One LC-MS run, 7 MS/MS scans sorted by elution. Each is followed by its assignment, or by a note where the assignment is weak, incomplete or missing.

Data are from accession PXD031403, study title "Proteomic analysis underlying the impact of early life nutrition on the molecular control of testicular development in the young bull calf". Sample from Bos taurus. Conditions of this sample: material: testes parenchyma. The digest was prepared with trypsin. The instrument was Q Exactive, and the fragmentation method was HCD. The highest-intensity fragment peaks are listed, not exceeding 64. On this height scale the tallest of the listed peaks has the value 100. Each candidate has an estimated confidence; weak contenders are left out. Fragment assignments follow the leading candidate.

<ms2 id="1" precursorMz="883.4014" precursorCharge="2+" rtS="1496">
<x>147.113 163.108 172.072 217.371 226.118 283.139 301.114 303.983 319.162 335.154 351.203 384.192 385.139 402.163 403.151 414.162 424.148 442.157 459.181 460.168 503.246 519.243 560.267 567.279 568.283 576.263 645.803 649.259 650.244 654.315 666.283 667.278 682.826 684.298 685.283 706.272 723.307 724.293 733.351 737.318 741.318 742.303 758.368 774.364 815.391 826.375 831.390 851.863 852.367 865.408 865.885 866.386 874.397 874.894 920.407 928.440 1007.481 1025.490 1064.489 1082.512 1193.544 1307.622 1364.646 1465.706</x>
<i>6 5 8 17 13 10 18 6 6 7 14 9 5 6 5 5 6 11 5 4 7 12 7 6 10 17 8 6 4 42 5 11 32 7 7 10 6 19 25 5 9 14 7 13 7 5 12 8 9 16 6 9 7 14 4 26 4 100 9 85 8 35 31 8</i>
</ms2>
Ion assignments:
147.11 y1
319.16 y3
503.25 y5
560.27 y6
758.37 y8
815.39 y9
928.44 y10
1025.49 y11
1082.51 y12
1307.62 y14
654.32 y14++
1364.65 y15
682.83 y15++
733.35 y16++
826.38 y18++
172.07 b2
301.11 b3
402.16 b4
459.18 b5
684.30 b7
741.32 b8
1007.48 y11-H2O
1193.54 y13-NH3
645.80 y14-NH3++
385.14 b4-NH3
442.16 b5-NH3
666.28 b7-H2O
723.31 b8-H2O
724.29 b8-NH3
874.40 p-H2O++
874.89 p-NH3++
226.12 internal PQ
283.14 internal GPQ
Potential peptides:
- NGETGPQGPP(ox)GPTGPSGDK | 55%
- NGETGPQGPPGPTGP(ox)SGDK | 15%
Precursor neutral mass: 1764.788 Da

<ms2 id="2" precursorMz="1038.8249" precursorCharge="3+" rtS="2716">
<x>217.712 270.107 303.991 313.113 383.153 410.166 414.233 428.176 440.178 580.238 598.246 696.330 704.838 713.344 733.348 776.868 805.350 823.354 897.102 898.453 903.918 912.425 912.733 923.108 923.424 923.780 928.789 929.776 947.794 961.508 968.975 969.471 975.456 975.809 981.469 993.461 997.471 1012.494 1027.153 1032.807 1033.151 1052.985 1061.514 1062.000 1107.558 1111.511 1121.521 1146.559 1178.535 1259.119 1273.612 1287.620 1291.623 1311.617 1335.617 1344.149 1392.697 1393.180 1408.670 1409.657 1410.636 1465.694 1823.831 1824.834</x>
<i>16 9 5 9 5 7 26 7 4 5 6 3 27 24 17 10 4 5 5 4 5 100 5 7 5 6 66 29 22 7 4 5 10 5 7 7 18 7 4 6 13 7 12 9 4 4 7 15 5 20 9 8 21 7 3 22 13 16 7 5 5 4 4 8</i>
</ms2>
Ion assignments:
414.23 y4
713.34 y7
898.45 y9
1012.49 y10
1311.62 y13
1408.67 y14
704.84 y14++
1465.69 y15
733.35 y15++
776.87 y16++
1823.83 y19
912.43 y19++
968.98 y20++
997.47 y21++
1061.51 y22++
1146.56 y24++
1259.12 y26++
1287.62 y27++
1344.15 y28++
947.79 y30+++
981.47 y31+++
428.18 b5
598.25 b7
823.35 b9
993.46 b11
1121.52 b12
1178.54 b13
1291.62 b14
696.33 y7-NH3
903.92 y19-NH3++
1052.99 y22-NH3++
1335.62 y28-NH3++
313.11 b4-H2O
410.17 b5-H2O
580.24 b7-H2O
805.35 b9-H2O
975.46 b11-H2O
1273.61 b14-H2O
1032.81 p-H2O+++
1033.15 p-NH3+++
969.47 y20++ 13C
1824.83 y19 13C
Potential peptides:
- GDTGPP(ox)GPQGLQGLP(ox)GTSGPP(ox)GENGKP(ox)GEP(ox)GPK | 70%
Precursor neutral mass: 3113.453 Da

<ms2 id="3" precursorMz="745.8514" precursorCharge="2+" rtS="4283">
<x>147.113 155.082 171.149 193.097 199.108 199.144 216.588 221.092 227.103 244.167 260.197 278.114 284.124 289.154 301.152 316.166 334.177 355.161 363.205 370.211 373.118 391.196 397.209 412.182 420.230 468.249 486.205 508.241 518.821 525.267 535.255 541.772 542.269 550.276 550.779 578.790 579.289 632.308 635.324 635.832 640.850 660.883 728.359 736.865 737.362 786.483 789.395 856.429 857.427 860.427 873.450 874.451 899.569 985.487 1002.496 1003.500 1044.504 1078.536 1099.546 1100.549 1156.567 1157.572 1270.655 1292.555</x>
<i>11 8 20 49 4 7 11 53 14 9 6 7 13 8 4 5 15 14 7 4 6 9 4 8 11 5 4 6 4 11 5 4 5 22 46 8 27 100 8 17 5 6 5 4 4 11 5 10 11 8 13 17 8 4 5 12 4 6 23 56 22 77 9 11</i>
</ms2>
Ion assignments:
147.11 y1
260.20 y2
789.40 y7
860.43 y8
1292.56 y11
199.14 b2
171.15 a2
Potential peptides:
- VVDDW(ox)ANDGWGLK | 40%
Precursor neutral mass: 1489.688 Da

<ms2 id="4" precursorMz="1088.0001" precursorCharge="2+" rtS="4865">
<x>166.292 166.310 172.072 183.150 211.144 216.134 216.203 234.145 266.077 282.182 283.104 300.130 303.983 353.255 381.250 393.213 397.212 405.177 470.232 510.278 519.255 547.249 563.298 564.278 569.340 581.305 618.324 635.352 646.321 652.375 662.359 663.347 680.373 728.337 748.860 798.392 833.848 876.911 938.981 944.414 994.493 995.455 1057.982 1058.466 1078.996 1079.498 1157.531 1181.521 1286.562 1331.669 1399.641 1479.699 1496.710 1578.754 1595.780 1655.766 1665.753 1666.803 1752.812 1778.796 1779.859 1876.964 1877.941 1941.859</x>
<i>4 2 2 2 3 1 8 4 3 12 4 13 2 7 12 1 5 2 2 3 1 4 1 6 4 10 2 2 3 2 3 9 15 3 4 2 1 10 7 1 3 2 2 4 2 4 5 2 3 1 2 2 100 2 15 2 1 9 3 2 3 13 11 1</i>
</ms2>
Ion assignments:
234.15 y2
397.21 y3
994.49 y8
1655.77 y14
1752.81 y15
876.91 y15++
995.46 b9
1181.52 b11
1778.80 b16
1941.86 b17
216.13 y2-H2O
405.18 b4-H2O
728.34 b7-NH3
1079.00 p-H2O++
1079.50 p-NH3++
Potential peptides:
- YGTTPPQLDADSSYFLYSK plus a sodium ion in place of a proton (+21.982 Da), site not determined | 40%
Precursor neutral mass: 2173.986 Da

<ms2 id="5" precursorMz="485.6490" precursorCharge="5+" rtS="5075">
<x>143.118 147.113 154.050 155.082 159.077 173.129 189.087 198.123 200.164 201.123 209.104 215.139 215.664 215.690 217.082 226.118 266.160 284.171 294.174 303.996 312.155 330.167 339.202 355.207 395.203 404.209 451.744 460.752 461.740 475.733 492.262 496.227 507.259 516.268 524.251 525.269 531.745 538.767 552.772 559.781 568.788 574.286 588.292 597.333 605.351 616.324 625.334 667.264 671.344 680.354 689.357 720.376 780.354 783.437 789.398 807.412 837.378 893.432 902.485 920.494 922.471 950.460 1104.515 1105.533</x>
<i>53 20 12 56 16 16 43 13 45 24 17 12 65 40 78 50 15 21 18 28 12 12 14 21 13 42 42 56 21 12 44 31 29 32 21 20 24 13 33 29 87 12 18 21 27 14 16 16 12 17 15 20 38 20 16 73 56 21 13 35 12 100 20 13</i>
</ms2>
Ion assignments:
147.11 y1
284.17 y2
355.21 y3
492.26 y4
605.35 y5
720.38 y6
807.41 y7
404.21 y7++
920.49 y8
460.75 y8++
525.27 y9++
568.79 y10++
625.33 y11++
689.36 y13++
837.38 b7
950.46 b8
475.73 b8++
524.25 b9++
1104.52 b10
552.77 b10++
588.29 b11++
266.16 y2-H2O
789.40 y7-H2O
395.20 y7-H2O++
902.49 y8-H2O
451.74 y8-H2O++
516.27 y9-H2O++
559.78 y10-H2O++
616.32 y11-H2O++
680.35 y13-H2O++
143.12 a2
155.08 internal PG
173.13 internal LS-CO
189.09 internal SE-CO
201.12 internal LS
209.10 internal HA
217.08 internal SE
226.12 internal PGA
312.16 internal LSE-H2O
330.17 internal LSE
339.20 internal LPGA
Potential peptides:
- AVEH(cam)LDDLPGALSELSDLHAHK | 50%
- AVE(cam)HLDDLPGALSELSDLHAHK | 15%
Precursor neutral mass: 2423.209 Da

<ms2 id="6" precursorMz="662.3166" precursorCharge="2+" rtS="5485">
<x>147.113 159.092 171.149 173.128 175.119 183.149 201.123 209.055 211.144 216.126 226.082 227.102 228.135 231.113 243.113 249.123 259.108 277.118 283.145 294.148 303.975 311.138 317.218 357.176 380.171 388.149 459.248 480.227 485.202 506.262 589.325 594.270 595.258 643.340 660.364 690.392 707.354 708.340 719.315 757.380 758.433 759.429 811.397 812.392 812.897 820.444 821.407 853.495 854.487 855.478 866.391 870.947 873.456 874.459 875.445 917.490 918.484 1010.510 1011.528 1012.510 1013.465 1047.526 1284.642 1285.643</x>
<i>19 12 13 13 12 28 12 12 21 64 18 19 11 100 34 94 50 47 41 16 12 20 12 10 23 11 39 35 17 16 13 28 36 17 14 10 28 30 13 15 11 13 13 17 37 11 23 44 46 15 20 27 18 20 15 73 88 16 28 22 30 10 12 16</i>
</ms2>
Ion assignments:
147.11 y1
294.15 y2
480.23 y3
595.26 y4
708.34 y5
918.48 y7
1047.53 y8
277.12 b2
259.11 b2-H2O
388.15 b3-H2O
485.20 b4-H2O
1013.47 b8-NH3
249.12 a2
159.09 Imm-W
Potential peptides:
- EFEPLLN(deam)WM(ox)K | 65%
- EFEPLLNWM(ox)K selected as M+1 | 20%
Precursor neutral mass: 1322.619 Da

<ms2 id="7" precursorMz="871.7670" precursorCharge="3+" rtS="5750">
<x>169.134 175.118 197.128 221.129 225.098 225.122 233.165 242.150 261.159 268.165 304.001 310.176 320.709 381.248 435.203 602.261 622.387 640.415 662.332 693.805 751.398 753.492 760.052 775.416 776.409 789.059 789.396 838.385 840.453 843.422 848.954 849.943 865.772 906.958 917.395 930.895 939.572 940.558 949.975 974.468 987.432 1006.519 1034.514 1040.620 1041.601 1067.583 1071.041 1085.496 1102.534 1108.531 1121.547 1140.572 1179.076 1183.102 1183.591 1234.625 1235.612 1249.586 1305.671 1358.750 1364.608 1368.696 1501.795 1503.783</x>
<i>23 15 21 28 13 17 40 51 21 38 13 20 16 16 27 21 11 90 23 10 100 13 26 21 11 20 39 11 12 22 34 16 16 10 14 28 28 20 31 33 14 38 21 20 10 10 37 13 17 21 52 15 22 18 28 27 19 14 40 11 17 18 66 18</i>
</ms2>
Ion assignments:
175.12 y1
640.42 y6
320.71 y6++
753.49 y7
939.57 y9
1040.62 y10
775.42 y15++
848.95 y16++
949.98 y18++
1006.52 y19++
1071.04 y20++
760.05 y21+++
1183.10 y22++
789.06 y22+++
602.26 b5
917.40 b8
930.90 b17++
987.43 b18++
1085.50 b20++
221.13 a2
865.77 p-H2O+++
789.40 y22+++ 13C
Potential peptides:
- TFSHELSDFGLESTTGEIPVVAVR with a sodium ion in place of a proton (+21.982 Da) (unlocalised) | 90%
Precursor neutral mass: 2612.279 Da